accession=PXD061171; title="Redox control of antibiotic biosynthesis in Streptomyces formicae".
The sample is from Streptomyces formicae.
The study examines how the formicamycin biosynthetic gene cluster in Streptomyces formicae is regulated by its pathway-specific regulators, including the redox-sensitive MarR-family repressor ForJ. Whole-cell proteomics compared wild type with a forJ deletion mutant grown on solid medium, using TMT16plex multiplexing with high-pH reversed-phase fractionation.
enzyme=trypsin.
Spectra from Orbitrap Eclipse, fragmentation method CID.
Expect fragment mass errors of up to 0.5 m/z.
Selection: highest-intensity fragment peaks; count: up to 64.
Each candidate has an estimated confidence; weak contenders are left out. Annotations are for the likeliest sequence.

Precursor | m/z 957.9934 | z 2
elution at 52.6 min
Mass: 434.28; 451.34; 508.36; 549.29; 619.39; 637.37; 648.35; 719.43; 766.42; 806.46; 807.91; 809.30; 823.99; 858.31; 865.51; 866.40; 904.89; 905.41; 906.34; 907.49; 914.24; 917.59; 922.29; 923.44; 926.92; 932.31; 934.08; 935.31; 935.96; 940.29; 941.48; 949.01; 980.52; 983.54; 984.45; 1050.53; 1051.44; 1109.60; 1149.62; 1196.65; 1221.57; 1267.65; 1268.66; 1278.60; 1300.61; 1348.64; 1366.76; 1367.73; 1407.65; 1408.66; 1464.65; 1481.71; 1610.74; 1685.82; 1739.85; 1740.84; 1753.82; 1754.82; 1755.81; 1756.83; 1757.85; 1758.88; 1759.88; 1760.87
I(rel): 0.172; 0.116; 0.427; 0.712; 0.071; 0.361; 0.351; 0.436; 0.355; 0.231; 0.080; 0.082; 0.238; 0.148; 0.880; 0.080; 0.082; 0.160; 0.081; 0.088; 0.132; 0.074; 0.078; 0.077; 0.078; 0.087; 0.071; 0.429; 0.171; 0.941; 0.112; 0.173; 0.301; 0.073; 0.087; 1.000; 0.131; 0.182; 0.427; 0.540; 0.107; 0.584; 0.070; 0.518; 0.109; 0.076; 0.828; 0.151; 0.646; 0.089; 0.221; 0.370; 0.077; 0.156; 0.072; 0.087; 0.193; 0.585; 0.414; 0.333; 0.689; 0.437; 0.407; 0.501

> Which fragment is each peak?
451.34 y1 | 508.36 y2 | 637.37 y3 | 766.42 y4 | 865.51 y5 | 980.52 y6 | 1109.60 y7 | 1196.65 y8 | 1267.65 y9 | 1366.76 y10 | 1481.71 y11 | 434.28 b1 | 549.29 b2 | 648.35 b3 | 719.43 b4 | 806.46 b5 | 1050.53 b7 | 1149.62 b8 | 1278.60 b9 | 1407.65 b10 | 1464.65 b11 | 619.39 y3-H2O | 1348.64 y10-H2O | 917.59 b6-H2O | 907.49 a6 | 949.01 precursor-H2O^2 | 866.40 y5 iso1 | 1051.44 b7 iso1 | 1268.66 y9 iso1 | 1367.73 y10 iso1 | 1408.66 b10 iso1

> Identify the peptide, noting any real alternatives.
{"[TMTpro]-EDVASEDVEEGK[TMTpro]": "almost certain, 99%"}

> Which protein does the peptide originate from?
non-specific serine/threonine protein kinase (KY5_4098c, A0A291QC80), residues 538 to 549.

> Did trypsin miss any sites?
Zero missed sites.